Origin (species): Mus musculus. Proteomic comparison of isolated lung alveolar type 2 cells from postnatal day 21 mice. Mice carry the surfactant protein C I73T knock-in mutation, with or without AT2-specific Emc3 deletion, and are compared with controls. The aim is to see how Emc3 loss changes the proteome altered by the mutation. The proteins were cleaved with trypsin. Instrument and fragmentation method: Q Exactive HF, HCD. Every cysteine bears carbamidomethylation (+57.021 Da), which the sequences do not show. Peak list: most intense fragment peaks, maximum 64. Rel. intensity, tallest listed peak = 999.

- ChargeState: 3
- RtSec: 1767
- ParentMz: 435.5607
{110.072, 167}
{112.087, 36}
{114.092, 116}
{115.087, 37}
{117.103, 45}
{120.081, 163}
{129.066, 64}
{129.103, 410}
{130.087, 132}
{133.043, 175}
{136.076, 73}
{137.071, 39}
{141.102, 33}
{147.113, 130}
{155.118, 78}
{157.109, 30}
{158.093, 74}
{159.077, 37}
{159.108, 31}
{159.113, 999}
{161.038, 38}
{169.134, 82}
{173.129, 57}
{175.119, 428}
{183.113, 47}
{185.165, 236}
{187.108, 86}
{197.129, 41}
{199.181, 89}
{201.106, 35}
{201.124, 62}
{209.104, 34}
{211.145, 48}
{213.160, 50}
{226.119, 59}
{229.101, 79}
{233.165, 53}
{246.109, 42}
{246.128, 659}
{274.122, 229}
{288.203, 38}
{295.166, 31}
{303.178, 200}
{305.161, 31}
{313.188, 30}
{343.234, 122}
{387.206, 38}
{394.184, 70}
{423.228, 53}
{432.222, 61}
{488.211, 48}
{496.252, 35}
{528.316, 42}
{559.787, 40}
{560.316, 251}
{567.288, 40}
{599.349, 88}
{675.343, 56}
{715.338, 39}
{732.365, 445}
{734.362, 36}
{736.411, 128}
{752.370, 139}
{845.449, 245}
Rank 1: SVCLIGDKEQR (prob. 0.99)
Chemical formula: C53H93N17O19S | Calculated mass: 1303.6554 Da | Error: +3.7 ppm | Share of listed intensity explained: 43% | Cleavages seen: 8 of 10 | Measured neutral mass: 1303.660 Da | Residues whose order the peaks leave open: S1-V2, C3-L4
Fragment ions: 112.087 -> immonium R-17; 133.043 -> immonium C(cam); 157.109 -> y1-18; 158.093 -> y1-17; 159.113 -> a2; 175.119 -> y1; 187.108 -> b2; 303.178 -> y2; 387.206 -> int. CLI; 423.228 -> y7(2+); 432.222 -> y3; 559.787 -> y9(2+); 560.316 -> y4; 675.343 -> y5; 715.338 -> y6-17; 732.365 -> y6; 845.449 -> y7
Probably co-isolated: VLSGTIHAGQPVK, 3+, precursor 436.26. Ions: 147.113 -> y1; 213.160 -> b2; 343.234 -> y3; 528.316 -> y5; 599.349 -> y6; 736.411 -> y7